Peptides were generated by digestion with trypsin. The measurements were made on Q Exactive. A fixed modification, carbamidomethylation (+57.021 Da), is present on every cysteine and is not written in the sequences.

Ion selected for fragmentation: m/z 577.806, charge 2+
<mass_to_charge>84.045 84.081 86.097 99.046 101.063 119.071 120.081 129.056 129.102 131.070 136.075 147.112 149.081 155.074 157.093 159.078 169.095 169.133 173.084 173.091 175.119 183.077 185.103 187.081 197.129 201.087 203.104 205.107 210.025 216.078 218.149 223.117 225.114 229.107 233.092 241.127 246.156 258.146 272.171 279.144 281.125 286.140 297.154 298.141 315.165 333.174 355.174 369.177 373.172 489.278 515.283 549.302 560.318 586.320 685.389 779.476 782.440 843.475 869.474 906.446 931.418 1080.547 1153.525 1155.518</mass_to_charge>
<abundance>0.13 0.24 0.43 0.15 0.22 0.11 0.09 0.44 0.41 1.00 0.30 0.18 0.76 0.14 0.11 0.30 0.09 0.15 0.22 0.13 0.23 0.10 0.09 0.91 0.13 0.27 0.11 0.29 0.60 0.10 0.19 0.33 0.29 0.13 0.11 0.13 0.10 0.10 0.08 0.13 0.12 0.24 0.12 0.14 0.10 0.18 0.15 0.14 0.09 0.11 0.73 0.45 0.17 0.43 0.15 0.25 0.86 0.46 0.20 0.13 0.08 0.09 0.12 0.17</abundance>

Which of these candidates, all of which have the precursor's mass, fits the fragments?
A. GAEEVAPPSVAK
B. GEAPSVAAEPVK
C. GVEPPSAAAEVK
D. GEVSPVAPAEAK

D; GEVSPVAPAEAK. The matched b and y ions number 3 for A, 2 for B, 4 for C and 9 for D.

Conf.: almost certain
Peak identities:
immonium E-H2O 84.045
immonium K-NH3 84.081
y1-H2O+ 129.102
y1+ 147.112
a2+ 159.078
y2+ 218.149
a3+ 258.146
b3+ 286.140
internal PAE 298.141
internal APAE 369.177
b4+ 373.172
y5+ 515.283
y6+ 586.320
y7+ 685.389
y8+ 782.440
y9+ 869.474